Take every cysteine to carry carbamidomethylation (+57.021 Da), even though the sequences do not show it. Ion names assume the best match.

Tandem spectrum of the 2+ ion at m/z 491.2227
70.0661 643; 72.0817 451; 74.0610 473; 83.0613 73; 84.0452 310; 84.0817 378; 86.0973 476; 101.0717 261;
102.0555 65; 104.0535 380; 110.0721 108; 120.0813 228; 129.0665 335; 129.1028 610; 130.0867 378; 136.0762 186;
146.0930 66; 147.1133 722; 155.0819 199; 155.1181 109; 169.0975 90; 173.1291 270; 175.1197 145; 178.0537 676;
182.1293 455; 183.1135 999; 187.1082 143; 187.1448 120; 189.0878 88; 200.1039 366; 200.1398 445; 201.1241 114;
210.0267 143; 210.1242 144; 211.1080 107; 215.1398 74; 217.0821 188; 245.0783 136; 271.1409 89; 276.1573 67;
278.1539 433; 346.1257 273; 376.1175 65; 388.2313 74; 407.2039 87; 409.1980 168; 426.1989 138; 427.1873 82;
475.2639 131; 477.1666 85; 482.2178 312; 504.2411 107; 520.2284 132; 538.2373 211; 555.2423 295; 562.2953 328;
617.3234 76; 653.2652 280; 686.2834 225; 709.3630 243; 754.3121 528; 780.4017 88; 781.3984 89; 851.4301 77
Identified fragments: 147.1133 (y1); 278.1539 (y2); 409.1980 (y3); 538.2373 (y4); 653.2652 (y5); 754.3121 (y6); 129.1028 (y1-H2O); 130.0867 (y1-NH3); 520.2284 (y4-H2O); 210.1242 (b2-H2O); 211.1080 (b2-NH3); 426.1989 (b4-H2O); 555.2423 (b5-H2O); 686.2834 (b6-H2O); 101.0717 (a1); 200.1398 (a2); 482.2178 (parent-H2O^2); 346.1257 (int TDE); 376.1175 (int DEM); 477.1666 (int TDEM); 72.0817 (imm V); 74.0610 (imm T); 84.0452 (imm E-H2O); 84.0817 (imm K-NH3); 102.0555 (imm E); 104.0535 (imm M)
Candidates, best first:
1) QVTDEMMK: confident
Molecular formula: C39H68N10O15S2; Intensity explained: 50%; Bonds covered: 6 of 7; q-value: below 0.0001; Observed mass: 980.431 Da

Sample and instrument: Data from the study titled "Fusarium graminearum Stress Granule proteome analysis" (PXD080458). Biological source: Fusarium graminearum. Experimental condition: extract: stress granule-enriched fraction. Protein cleavage by trypsin. Instrument used: Q Exactive.